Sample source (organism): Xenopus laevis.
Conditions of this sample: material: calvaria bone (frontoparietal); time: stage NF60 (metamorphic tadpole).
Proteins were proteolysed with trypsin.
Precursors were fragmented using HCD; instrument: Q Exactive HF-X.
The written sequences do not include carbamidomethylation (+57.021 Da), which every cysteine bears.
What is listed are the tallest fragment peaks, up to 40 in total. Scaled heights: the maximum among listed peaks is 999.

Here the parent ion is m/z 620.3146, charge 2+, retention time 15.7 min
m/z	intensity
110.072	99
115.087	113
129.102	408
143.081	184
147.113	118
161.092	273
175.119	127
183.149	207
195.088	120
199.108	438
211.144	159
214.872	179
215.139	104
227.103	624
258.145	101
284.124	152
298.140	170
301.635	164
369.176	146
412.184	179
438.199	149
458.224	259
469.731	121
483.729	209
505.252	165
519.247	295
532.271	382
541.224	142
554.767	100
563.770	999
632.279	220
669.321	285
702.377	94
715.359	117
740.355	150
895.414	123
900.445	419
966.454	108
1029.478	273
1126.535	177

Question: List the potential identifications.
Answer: IPEGQEKPEAAA (prob. 0.99)

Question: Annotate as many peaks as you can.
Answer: y2-H2O+ at 143.081 | y2+ at 161.092 | a2+ at 183.149 | b2+ at 211.144 | internal PEG at 284.124 | internal PEA at 298.140 | internal PEAA at 369.176 | internal PEGQ at 412.184 | y5+ at 458.224 | internal PEGQE at 541.224 | y11-H2O++ at 554.767 | y11++ at 563.770 | internal PEGQEK at 669.321 | y7+ at 715.359 | y9+ at 900.445 | y10+ at 1029.478 | y11+ at 1126.535